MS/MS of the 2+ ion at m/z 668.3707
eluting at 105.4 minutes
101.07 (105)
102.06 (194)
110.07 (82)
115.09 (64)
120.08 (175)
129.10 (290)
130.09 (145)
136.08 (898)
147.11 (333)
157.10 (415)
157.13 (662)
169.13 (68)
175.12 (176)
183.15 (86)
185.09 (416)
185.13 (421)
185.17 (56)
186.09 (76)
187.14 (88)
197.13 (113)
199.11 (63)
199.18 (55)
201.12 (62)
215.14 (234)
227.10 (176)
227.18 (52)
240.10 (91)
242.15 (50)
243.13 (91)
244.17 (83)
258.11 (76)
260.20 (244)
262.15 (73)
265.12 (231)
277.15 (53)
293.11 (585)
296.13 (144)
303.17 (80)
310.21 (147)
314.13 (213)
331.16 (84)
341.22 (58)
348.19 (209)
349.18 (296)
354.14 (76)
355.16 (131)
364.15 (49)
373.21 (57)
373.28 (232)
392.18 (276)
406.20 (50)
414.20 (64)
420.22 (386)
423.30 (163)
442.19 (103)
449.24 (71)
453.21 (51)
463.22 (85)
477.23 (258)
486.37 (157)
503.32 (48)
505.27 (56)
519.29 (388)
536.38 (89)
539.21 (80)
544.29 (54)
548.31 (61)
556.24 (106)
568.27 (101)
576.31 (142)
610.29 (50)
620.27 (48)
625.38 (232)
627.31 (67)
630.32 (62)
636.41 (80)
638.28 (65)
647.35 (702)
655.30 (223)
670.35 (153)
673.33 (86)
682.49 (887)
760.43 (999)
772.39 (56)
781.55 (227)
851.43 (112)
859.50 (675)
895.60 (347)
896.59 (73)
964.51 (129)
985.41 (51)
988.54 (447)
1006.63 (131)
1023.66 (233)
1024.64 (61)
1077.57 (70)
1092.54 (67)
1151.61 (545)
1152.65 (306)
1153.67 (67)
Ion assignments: 175.12 is y(1)+, 262.15 is y(2)+, 349.18 is y(3)+, 420.22 is y(4)+, 519.29 is y(5)+, 647.35 is y(6)+, 760.43 is y(7)+, 859.50 is y(8)+, 988.54 is y(9)+, 1151.61 is y(10)+, 185.13 is b(2)+, 348.19 is b(3)+, 477.23 is b(4)+, 576.31 is b(5)+, 630.32 is y(6)-NH3+, 157.13 is a(2)+, 449.24 is a(4)+, 548.31 is a(5)+, 341.22 is int. VLQ, 392.18 is int. YEV, 406.20 is int. IYE, 505.27 is int. IYEV, 101.07 is imm(Q), 102.06 is imm(E), 136.08 is imm(Y)
Sequence: AIYEVLQVASSR (99%)
Modifications: none
Elemental formula: C59H98N16O19
Calculated mass: 1334.7194 Da
Explained intensity: 43%
Bond coverage: 10 of 11
Protein: DNA (cytosine-5)-methyltransferase 3A (Dnmt3a, O88508)
Residues: 364-375
Organism: Mus musculus
Order not fixed by the main ion series: A1-I2
Another precursor seems to contribute: SPEQNVPVILLK (2+), giving 147.11 is y(1)+, 185.09 is b(2)+, 260.20 is y(2)+, 314.13 is b(3)+, 373.28 is y(3)+, 442.19 is b(4)+, 486.37 is y(4)+, 556.24 is b(5)+, 655.30 is b(6)+, 682.49 is y(6)+, 781.55 is y(7)+, 851.43 is b(8)+, 895.60 is y(8)+, 964.51 is b(9)+, 1023.66 is y(9)+

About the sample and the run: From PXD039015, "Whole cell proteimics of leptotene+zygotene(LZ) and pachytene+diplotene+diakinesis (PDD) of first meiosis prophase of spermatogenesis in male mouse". Material from Mus musculus was analysed. The digesting enzyme was trypsin. The instrument was Q Exactive Plus, and the fragmentation method was HCD.